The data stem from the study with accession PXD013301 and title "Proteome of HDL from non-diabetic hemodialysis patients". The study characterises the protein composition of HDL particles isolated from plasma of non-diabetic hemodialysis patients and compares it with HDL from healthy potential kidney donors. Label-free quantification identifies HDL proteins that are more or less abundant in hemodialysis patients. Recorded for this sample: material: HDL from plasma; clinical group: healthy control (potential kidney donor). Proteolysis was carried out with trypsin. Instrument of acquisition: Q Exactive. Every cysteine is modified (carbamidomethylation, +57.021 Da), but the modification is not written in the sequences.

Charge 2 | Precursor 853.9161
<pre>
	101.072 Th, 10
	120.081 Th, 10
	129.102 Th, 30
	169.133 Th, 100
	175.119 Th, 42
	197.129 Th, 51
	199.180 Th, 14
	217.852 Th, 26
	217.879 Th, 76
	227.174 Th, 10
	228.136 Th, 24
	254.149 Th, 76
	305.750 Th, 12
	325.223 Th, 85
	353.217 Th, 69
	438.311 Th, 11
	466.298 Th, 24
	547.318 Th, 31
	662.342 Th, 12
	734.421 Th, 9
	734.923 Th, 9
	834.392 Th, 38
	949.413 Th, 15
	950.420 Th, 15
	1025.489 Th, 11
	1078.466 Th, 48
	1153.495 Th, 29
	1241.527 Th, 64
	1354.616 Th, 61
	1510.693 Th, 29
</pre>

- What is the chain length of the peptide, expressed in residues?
  It has 16 residues.

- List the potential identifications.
  PVGVLYEDGDDTVATR [near certain]

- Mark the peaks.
  y1 (175.119), y5 (547.318), y6 (662.342), y8 (834.392), y9 (949.413), y10 (1078.466), y11 (1241.527), y12 (1354.616), y14 (1510.693), b2 (197.129), b3 (254.149), b4 (353.217), b5 (466.298), a2 (169.133), a4 (325.223), y9 isotope (950.420)

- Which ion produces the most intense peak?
  The peak at m/z 169.133 belongs to a2, i.e. the first 2 residues (PV), charge 1+, minus CO.

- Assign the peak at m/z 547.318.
  For m/z 547.318, the assignment is y5: the last 5 residues (TVATR), charge 1+.

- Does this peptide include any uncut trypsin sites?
  None present.

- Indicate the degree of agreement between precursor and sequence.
  The calculated m/z equals 853.9152; accordingly, the error equals +1.0 ppm.